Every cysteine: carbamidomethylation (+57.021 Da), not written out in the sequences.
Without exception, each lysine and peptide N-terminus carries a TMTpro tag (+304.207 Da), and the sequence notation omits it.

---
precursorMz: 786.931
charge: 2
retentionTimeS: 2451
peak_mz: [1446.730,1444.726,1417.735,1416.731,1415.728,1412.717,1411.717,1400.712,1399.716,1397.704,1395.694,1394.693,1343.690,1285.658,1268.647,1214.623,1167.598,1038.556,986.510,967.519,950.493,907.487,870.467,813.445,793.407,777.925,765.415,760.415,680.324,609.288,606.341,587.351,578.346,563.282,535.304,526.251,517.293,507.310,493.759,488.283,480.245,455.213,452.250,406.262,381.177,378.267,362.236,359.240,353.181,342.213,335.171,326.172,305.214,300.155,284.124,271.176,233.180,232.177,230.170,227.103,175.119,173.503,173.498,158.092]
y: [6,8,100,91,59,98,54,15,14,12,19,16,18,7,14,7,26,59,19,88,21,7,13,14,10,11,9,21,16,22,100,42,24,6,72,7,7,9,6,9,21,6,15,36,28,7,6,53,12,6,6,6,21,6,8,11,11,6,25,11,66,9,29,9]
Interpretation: TEAPGPEVEALR
Confidence: very high, 99%
Formula: C62[13C]7H114N16[15N]2O23; Calculated mass: 1571.8480 Da; Matched intensity: 56%; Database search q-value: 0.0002; Protein: Nuclear mitotic apparatus protein 1 (Numa1, F1LW91); Position in protein: 1109-1120; Species: Rattus norvegicus; Observed mass: 1571.847 Da
Marked peaks:
b3+ 606.341
y9+ 967.519
b2+ 535.304
y1+ 175.119
y10+ 1038.556
y3+ 359.240
y5+ 587.351
b1+ 406.262
internal PGPE 381.177
y11+ 1167.598
a3+ 578.346
internal PGPEVE 609.288
whole tag 305.214
internal PGPEV 480.245
b5+ 760.415
y9-NH3+ 950.493
b7+ 986.510
y7+ 813.445
y8+ 870.467
y2-NH3+ 271.176
precursor-H2O++ 777.925
internal PE 227.103
y4+ 488.283
a2+ 507.310
y1-NH3+ 158.092
internal GPE 284.124
a1+ 378.267
b2-H2O+ 517.293
b10+ 1285.658
b9+ 1214.623
internal PEVEA 526.251
internal PEV 326.172
internal PEVE 455.213
y3-NH3+ 342.213
internal VEA 300.155

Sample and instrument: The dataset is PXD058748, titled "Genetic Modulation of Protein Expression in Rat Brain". The sample is from Rattus norvegicus. Recorded for this sample: material: whole brain. The digestion used trypsin. MS2 spectra: HCD, acquired on Orbitrap Fusion.